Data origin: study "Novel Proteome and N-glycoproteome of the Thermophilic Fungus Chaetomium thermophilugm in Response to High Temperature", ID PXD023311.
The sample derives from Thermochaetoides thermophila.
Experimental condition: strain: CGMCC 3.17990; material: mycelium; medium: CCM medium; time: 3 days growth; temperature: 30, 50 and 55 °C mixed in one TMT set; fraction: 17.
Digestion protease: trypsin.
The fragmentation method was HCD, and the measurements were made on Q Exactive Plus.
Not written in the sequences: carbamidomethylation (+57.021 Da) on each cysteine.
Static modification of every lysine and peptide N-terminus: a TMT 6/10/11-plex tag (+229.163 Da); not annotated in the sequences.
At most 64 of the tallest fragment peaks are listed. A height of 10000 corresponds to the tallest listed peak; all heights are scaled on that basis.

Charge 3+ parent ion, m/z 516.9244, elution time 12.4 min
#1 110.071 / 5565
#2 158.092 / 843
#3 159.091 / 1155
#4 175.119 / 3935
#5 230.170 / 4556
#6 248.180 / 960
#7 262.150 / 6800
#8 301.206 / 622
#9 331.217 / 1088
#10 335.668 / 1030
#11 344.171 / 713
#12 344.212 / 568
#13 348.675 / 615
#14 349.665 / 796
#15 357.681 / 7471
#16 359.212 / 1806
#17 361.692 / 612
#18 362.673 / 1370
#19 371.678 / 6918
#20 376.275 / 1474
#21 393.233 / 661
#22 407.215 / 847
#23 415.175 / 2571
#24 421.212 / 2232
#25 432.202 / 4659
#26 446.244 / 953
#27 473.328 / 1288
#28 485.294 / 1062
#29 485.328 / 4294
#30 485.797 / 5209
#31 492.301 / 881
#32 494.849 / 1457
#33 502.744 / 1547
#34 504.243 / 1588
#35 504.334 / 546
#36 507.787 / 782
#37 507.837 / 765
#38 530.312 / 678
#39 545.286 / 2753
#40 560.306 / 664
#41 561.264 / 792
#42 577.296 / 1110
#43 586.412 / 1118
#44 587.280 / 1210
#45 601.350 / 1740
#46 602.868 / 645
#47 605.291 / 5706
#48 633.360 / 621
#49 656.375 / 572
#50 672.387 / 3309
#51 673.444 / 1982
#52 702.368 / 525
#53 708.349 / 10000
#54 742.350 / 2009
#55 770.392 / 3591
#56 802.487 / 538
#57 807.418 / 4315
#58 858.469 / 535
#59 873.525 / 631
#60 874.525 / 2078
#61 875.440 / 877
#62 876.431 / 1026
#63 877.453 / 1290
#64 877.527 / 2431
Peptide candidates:
1. NCTHVYIPCR, high
PTMs: only the fixed ones | Molecular formula: C63[13C]4H106N19[15N]O18S2 | Theoretical neutral mass: 1547.7540 Da | Cleavages seen: 8 of 9 | From protein: 1,4-alpha-glucan-branching enzyme (CTHT_0006230, G0RYC8) | Residues: 691-700 | Protein's organism: Chaetomium thermophilum | Precursor neutral mass: 1547.751 Da | Order not fixed by the main ion series: P8-C9
Assignments:
- y5, 708.349
- b4^2, 371.678
- b3, 605.291
- imm. H, 110.071
- y3, 432.202
- intact tag, 230.170
- y6, 807.418
- y1, 175.119
- y4, 545.286
- y3-NH3, 415.175
- b5^2, 421.212
- b4, 742.350
- b2, 504.243
- b6^2, 502.744
- b4-H2O^2, 362.673
- b3-H2O, 587.280
- a3, 577.296
- y1-NH3, 158.092
- b1, 344.212